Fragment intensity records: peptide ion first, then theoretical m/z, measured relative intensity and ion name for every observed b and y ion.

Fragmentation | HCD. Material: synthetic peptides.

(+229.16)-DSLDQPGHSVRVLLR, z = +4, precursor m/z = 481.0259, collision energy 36
175.119  23 y1 | 288.203  2 y2 | 327.210  6 y8 3+ |
345.197  10 b1 | 346.217  2 y9 3+ | 378.266  2 y6 2+ |
378.568  11 y10 3+ | 401.287  3 y3 | 421.782  12 y7 2+ |
432.229  47 b2 | 490.312  14 y8 2+ | 500.355  3 y4 |
518.822  39 y9 2+ | 545.313  34 b3 | 567.349  100 y10 2+ |
631.378  6 y11 2+ | 660.340  64 b4 | 688.891  3 y12 2+ |
788.399  9 b5

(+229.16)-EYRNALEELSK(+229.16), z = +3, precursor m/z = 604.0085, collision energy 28
339.692  28 b3 2+ | 359.213  26 b1 | 376.276  100 y1 |
396.714  20 b4 2+ | 432.232  15 b5 2+ | 463.308  98 y2 |
488.774  18 b6 2+ | 522.276  9 b2 | 553.296  68 b7 2+ |
576.392  59 y3 | 617.817  81 b8 2+ | 674.359  21 b9 2+ |
705.434  50 y4 | 717.875  23 b10 2+ | 726.406  59 y10 2+ |
834.477  50 y5 | 947.561  10 y6 | 976.541  8 b6 |
1018.598  15 y7 | 1105.584  14 b7 | 1234.627  17 b8

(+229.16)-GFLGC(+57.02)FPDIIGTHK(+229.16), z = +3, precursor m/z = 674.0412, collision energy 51
257.171  21 y2 2+ | 287.192  42 b1 | 307.695  2 y3 2+ |
336.206  1 y4 2+ | 376.276  70 y1 | 434.260  100 b2 |
513.335  24 y2 | 547.344  56 b3 | 604.366  67 b4 |
614.382  6 y3 | 671.404  14 y4 | 737.390  30 y11 2+ |
764.396  37 b5 | 784.488  4 y5 | 911.465  6 b6 |
1123.544  7 b8

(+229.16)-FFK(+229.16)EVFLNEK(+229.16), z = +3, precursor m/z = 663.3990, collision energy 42
376.276  55 y1 | 377.239  36 b1 | 441.286  13 b3 2+ |
505.318  38 y2 | 505.807  100 b4 2+ | 524.307  17 b2 |
555.342  53 b5 2+ | 619.361  44 y3 | 628.876  36 b6 2+ |
685.418  10 b7 2+ | 732.445  27 y4 | 732.945  3 y8 2+ |
742.439  9 b8 2+ | 806.479  8 y9 2+ | 806.961  12 b9 2+ |
879.514  24 y5 | 978.582  10 y6 | 1010.608  11 b4 |
1107.625  7 y7 | 1109.676  7 b5 | 1256.744  3 b6

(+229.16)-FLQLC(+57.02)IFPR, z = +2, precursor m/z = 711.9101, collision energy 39
175.119  27 y1 | 272.172  56 y2 | 377.239  100 b1 |
403.223  4 y6 2+ | 419.240  23 y3 | 490.323  53 b2 |
532.324  13 y4 | 618.381  81 b3 | 692.355  24 y5 |
731.465  69 b4 | 805.439  27 y6 | 891.496  89 b5 |
933.497  35 y7 | 1004.580  40 b6 | 1046.582  49 y8 |
1151.648  18 b7 | 1248.701  6 b8

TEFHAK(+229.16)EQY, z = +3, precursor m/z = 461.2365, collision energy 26
182.081  71 y1 | 231.098  40 b2 | 472.264  24 b6 2+ |
502.772  22 y6 2+ | 536.785  47 b7 2+ | 576.306  100 y7 2+ |
600.814  52 b8 2+ | 640.827  31 y8 2+ | 796.440  15 y4 |
867.477  31 y5

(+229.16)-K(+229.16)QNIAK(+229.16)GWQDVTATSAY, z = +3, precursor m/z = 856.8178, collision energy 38
182.081  62 y1 | 253.118  22 y2 | 294.218  9 b1 2+ |
340.150  3 y3 | 358.247  3 b2 2+ | 415.268  25 b3 2+ |
441.198  3 y4 | 471.810  16 b4 2+ | 507.329  16 b5 2+ |
587.428  19 b1 | 685.958  28 b6 2+ | 714.469  19 b7 2+ |
807.508  12 b8 2+ | 829.530  9 b3 | 871.538  16 b9 2+ |
929.051  100 b10 2+ | 942.614  9 b4 | 978.585  22 b11 2+ |
1013.651  6 b5 | 1029.109  16 b12 2+ | 1064.628  9 b13 2+

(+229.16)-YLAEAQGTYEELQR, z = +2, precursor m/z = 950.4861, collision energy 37
175.119  45 y1 | 303.178  8 y2 | 393.234  100 b1 |
416.262  33 y3 | 506.318  58 b2 | 545.304  25 y4 |
577.355  39 b3 | 674.347  8 y5 | 706.397  54 b4 |
777.434  30 b5 | 905.493  19 b6 | 938.458  7 y7 |
962.514  11 b7 | 995.479  20 y8 | 1063.562  15 b8 |
1123.538  12 y9 | 1194.575  34 y10 | 1323.618  15 y11 |
1355.668  7 b10 | 1394.655  32 y12 | 1484.711  7 b11 |
1507.739  22 y13

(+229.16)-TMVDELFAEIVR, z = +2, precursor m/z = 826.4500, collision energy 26
175.119  51 y1 | 274.187  3 y2 | 331.218  37 b1 |
387.271  34 y3 | 462.258  26 b2 | 561.327  27 b3 |
587.351  9 y5 | 676.354  100 b4 | 734.420  13 y6 |
805.396  41 b5 | 847.504  23 y7 | 918.480  27 b6 |
976.546  83 y8 | 1065.549  12 b7 | 1091.573  26 y9 |
1136.586  10 b8 | 1190.642  19 y10 | 1265.629  35 b9 |
1321.682  20 y11 | 1378.713  13 b10 | 1477.781  20 b11

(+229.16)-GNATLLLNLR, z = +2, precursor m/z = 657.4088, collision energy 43
175.119  73 y1 | 287.192  17 b1 | 288.203  16 y2 |
401.235  25 b2 | 402.246  12 y3 | 472.272  24 b3 |
515.330  10 y4 | 573.319  69 b4 | 628.414  9 y5 |
686.403  100 b5 | 741.498  9 y6 | 799.488  59 b6 |
842.546  8 y7 | 912.572  12 b7 | 913.583  11 y8 |
1026.615  9 b8 | 1027.626  11 y9